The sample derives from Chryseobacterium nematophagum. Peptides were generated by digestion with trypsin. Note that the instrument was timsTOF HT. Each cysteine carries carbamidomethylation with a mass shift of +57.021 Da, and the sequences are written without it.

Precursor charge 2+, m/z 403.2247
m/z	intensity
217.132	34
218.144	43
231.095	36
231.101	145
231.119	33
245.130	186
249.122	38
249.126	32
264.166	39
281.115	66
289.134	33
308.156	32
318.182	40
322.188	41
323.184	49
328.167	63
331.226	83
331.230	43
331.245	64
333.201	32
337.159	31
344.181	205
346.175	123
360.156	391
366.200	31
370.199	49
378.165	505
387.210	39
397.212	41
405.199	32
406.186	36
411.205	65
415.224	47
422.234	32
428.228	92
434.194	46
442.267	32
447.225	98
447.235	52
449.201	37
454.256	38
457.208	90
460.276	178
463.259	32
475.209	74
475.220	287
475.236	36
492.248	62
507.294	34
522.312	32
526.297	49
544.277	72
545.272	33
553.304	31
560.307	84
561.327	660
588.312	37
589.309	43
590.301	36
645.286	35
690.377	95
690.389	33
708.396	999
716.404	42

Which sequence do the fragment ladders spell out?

The precursor's neutral mass is 804.435 Da, given m/z 403.2247 and charge 2+.

y series read C-terminus first; origin at water plus a proton (19.018):
y 331.230: +312.212 = maybe R + R
y 460.276: +129.046 = E
y 561.327: +101.051 = T
y 708.396: +147.069 = F
From the last y ion to the intact peptide (MH+): 97.05 = P

Reading the b ions from the N-terminus, with a proton (1.007) as the start:
b2 245.130: +244.123 = maybe F + P, or L/I + M; order not shown
b3 346.175: +101.045 = T
b4 475.220: +129.045 = E
b5 588.312: +113.092 = L/I
Beyond the last b ion, up to the whole peptide (MH+, less water): 199.12 = maybe A + K; order not shown

Together the steps give PFTEL<gap 199.12>, with each open stretch written as its mass. L stands for leucine or isoleucine, which have the same mass.

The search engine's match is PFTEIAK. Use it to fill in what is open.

199.12 = AK (calculated 199.132)
Total: 804.438 Da calculated, 804.435 Da from the precursor.

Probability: 98%
Fragment matches: a(2) = 217.132, b(2) = 245.130, int. FT = 249.126, a(3) = 318.182, b(3)-H2O = 328.167, y(3) = 331.230, int. TEI = 344.181, b(3) = 346.175, int. FTE-H2O = 360.156, int. FTE = 378.165, y(4)-H2O = 442.267, a(4) = 447.225, b(4)-H2O = 457.208, y(4) = 460.276, b(4) = 475.220, a(5) = 560.307, y(5) = 561.327, b(5) = 588.312, y(6)-H2O = 690.377, y(6) = 708.396